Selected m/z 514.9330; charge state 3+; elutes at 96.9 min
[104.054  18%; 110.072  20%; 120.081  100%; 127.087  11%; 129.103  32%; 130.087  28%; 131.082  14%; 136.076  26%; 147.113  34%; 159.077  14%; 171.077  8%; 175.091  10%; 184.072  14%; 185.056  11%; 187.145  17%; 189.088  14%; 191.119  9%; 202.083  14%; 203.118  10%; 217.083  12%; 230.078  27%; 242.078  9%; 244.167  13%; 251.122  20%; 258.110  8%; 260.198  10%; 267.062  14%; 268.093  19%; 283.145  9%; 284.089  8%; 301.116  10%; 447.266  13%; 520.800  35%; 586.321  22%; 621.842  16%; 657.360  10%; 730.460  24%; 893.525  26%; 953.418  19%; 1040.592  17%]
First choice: NDAAMFYTNRVLK (confidence 0.99)
Error: +7.2 ppm
Bond coverage: 8 of 12
Observed mass: 1541.777 Da
Order not fixed by the main ion series: N1-D2, T8-V11
Fragment assignments:
[104.054  18% "immonium M"; 110.072  20% "unassigned"; 120.081  100% "immonium F"; 127.087  11% "unassigned"; 129.103  32% "y1-H2O"; 130.087  28% "y1-NH3"; 131.082  14% "unassigned"; 136.076  26% "immonium Y"; 147.113  34% "y1"; 159.077  14% "unassigned"; 171.077  8% "unassigned"; 175.091  10% "unassigned"; 184.072  14% "unassigned"; 185.056  11% "unassigned"; 187.145  17% "unassigned"; 189.088  14% "unassigned"; 191.119  9% "unassigned"; 202.083  14% "a2"; 203.118  10% "unassigned"; 217.083  12% "unassigned"; 230.078  27% "b2"; 242.078  9% "unassigned"; 244.167  13% "unassigned"; 251.122  20% "unassigned"; 258.110  8% "internal DAA"; 260.198  10% "y2"; 267.062  14% "unassigned"; 268.093  19% "unassigned"; 283.145  9% "unassigned"; 284.089  8% "b3-NH3"; 301.116  10% "b3"; 447.266  13% "y7 2+"; 520.800  35% "y8 2+"; 586.321  22% "y9 2+"; 621.842  16% "y10 2+"; 657.360  10% "y11 2+"; 730.460  24% "y6"; 893.525  26% "y7"; 953.418  19% "unassigned"; 1040.592  17% "y8"]

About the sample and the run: Taxonomy: Homo sapiens. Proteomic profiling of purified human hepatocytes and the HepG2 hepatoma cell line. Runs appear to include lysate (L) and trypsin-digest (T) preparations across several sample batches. Fragmentation mode: HCD.